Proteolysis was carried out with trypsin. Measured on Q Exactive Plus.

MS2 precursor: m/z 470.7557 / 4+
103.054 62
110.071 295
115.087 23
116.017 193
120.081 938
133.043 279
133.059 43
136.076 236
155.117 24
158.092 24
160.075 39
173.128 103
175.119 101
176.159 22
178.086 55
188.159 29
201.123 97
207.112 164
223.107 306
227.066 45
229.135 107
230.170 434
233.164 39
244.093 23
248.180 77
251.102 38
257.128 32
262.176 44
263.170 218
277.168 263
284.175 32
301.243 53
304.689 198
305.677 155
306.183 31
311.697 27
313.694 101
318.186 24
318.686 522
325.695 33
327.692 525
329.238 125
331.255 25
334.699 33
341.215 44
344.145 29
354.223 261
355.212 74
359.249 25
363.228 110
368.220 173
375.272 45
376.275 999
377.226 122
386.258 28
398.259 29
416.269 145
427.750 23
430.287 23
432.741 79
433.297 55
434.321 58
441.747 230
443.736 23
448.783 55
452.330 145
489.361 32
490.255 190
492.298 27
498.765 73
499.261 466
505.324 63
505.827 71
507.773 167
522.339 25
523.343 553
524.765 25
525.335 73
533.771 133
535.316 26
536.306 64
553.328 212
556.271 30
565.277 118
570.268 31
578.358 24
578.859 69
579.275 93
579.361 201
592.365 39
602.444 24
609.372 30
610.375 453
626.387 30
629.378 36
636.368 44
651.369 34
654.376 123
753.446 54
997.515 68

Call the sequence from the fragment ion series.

For the precursor at m/z 470.7557 in charge state 4+, the neutral mass is 1878.994 Da.

y series from the C-terminal end, starting value H2O + H+ (19.018):
y1 376.275: +357.257 = K(+229.16)
y2 523.343: +147.068 = F
y3 610.375: +87.032 = S
From: last y ion; to: whole peptide (MH+); difference: 1269.63 = a gap that this step does not resolve

We read the b series from the N-terminus, starting from a proton (1.007):
b1 329.238: +328.231 = V with the terminal +229.16
b2 416.269: +87.031 = S
b3 553.328: +137.059 = H
b4 654.376: +101.048 = T
b5 753.446: +99.070 = V
b7 997.515: +244.069 = a gap that fits D + E, or M(+15.99) + P (order open)

Given the precursor mass, the b ion at 997.515 and the y ion at 610.375 break bonds that are 273.12 apart: a gap that fits C(+57.02) + L/I, or S + W (order open)

Reading, N- to C-terminus: [+229.1629]-VSHTV(244.069 Da)(273.12 Da)SFK[+229.1629] (unresolved stretches are given as masses).

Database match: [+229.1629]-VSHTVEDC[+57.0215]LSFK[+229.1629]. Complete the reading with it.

244.069 = ED (calculated 244.070)
273.12 = C[+57.0215]L (calculated 273.115)
The whole peptide comes to 1878.992 Da, against 1878.994 measured.

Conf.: 0.99
Annotated peaks:
mz,ion
110.071,Imm-H
120.081,Imm-F
133.043,Imm-C(cam)
173.128,TV-CO internal
201.123,TV internal
230.170,cleaved tag
262.176,y2^2+
277.168,b3^2+
301.243,a1
318.686,b4-H2O^2+
327.692,b4^2+
329.238,b1
344.145,VED internal
359.249,y1-NH3
368.220,b5-H2O^2+
376.275,y1
377.226,b5^2+
398.259,b2-H2O
416.269,b2
432.741,b6-H2O^2+
441.747,b6^2+
490.255,b7-H2O^2+
499.261,b7^2+
523.343,y2
525.335,a3
535.316,b3-H2O
553.328,b3
570.268,b8-H2O^2+
579.275,b8^2+
592.365,y3-H2O
610.375,y3
636.368,b4-H2O
654.376,b4
753.446,b5
997.515,b7